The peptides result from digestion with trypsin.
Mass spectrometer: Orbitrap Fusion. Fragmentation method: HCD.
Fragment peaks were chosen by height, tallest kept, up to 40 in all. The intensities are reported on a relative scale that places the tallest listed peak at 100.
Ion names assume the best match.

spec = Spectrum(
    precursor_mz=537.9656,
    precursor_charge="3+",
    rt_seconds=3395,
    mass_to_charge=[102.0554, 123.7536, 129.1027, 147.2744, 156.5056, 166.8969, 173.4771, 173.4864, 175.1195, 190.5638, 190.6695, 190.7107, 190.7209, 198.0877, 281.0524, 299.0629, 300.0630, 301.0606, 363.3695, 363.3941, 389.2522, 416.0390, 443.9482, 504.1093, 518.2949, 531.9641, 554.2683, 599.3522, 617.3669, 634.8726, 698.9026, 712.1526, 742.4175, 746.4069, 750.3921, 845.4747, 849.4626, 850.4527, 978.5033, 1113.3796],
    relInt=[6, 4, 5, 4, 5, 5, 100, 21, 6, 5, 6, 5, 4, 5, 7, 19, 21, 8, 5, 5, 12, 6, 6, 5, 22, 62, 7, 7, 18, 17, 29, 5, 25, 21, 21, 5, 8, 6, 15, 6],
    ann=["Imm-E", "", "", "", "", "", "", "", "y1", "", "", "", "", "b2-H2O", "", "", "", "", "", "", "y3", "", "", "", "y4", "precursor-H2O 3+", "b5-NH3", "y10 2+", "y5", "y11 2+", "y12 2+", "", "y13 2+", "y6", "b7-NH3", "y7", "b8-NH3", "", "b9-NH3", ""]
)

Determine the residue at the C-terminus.
Arginine [R].

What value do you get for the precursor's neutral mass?
Evaluating 3 × (m/z − 1.00728) gives 1610.875 Da.

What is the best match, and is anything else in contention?
- QSQARPVVEVELTR [very high]

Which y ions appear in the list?
y1, y3, y4, y5, y6, y7, y10, y11, y12 and y13.

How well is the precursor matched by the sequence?
+0.6 ppm, based on a calculated m/z of 537.9653.